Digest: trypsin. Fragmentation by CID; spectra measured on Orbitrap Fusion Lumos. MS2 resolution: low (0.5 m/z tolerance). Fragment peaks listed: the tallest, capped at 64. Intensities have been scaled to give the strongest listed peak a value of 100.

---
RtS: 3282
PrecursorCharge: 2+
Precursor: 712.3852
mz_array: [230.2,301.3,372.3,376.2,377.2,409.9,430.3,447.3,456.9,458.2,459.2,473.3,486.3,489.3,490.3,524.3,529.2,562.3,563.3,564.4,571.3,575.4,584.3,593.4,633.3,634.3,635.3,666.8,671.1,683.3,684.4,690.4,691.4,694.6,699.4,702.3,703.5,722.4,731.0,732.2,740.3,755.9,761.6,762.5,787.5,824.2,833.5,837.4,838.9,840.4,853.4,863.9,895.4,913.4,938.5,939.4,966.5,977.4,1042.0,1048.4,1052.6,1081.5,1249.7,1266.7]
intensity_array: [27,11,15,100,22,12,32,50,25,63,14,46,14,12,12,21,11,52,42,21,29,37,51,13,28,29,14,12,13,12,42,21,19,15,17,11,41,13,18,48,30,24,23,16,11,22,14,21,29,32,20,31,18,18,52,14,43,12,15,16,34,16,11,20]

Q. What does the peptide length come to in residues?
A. 11 residues in total.

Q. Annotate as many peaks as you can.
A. y1 (376.2), y2 (447.3), y3 (575.4), y4 (722.4), y5 (837.4), y6 (938.5), b5 (486.3), b7 (702.3), b9 (977.4), b10 (1048.4), b7-H2O (684.4), a3 (230.2), p-H2O 2+ (703.5), y1 13C (377.2), y6 13C (939.4)

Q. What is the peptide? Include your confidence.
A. SGIDITDFQAK[+229.1629]
Confidence: 99%